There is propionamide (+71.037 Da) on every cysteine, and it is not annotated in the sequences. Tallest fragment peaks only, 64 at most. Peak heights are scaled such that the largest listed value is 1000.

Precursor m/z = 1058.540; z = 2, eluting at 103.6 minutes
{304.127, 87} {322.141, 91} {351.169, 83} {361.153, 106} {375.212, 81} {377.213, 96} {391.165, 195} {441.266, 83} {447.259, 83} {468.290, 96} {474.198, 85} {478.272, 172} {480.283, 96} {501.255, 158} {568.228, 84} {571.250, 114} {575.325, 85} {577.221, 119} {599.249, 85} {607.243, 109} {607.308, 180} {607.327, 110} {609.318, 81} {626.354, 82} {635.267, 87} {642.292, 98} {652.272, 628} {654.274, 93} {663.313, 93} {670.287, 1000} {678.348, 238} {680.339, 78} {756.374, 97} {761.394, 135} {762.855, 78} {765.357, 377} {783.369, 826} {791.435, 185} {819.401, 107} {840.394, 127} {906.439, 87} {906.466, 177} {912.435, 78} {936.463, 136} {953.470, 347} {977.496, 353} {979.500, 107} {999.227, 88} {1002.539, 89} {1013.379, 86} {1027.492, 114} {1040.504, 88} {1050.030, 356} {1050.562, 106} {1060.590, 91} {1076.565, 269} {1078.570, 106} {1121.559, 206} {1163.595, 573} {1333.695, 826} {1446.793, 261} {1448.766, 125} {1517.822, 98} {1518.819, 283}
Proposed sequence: GYTSW(kyn)AIGLSVADLAESIMK [0.90]
Mods: oxidation to kynurenine on W5
Explained intensity: 67%
Organism: Homo sapiens
Observed mass: 2115.065 Da
Stretches of unproven order: G1-T3, S4-W5, S17-K20
Annotation: 304.127: b3-18; 322.141: b3; 391.165: b4-18; 478.272: y4; 571.250: a5; 599.249: b5; 607.308: y5; 642.292: a6; 652.272: b6-18; 670.287: b6; 678.348: y6; 765.357: b7-18; 783.369: b7; 791.435: y7; 840.394: b8; 906.466: y8; 953.470: b9; 977.496: y9; 1040.504: b10; 1050.030: p-17(2+); 1076.565: y10; 1121.559: b11-18; 1163.595: y11; 1333.695: y13; 1446.793: y14; 1517.822: y15

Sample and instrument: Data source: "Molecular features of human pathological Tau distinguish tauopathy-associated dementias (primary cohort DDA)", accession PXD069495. Sample source (organism): Homo sapiens. Recorded for this sample: material: cerebral cortex; clinical group: chronic traumatic encephalopathy; extract: sarkosyl-insoluble fraction. The protein sample was treated with trypsin for digestion. The mass spectrometer used for acquisition was timsTOF Pro.